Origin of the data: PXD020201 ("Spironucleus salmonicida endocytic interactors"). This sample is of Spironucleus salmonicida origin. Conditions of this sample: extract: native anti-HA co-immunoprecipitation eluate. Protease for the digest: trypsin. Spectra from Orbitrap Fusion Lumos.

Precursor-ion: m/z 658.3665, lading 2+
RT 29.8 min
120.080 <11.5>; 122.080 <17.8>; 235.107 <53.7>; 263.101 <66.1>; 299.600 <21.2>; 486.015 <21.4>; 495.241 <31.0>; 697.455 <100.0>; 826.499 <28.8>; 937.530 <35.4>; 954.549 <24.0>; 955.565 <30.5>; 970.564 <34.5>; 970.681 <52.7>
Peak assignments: Imm-F at 120.080; a_2 at 235.107; b_2 at 263.101; y_6 at 697.455; y_7 at 826.499; y_8-NH3 at 937.530; y_8 at 954.549
Plausible peptides: {"DFVQEPNILLK": 0.90}
Mods: none | Elemental formula: C61H98N14O18 | Calculated mass: 1314.7184 Da | Explained intensity: 60% | Cleavages seen: 4 of 10 | Precursor neutral mass: 1314.718 Da | Order not fixed by the main ion series: D1-F2, P6-K11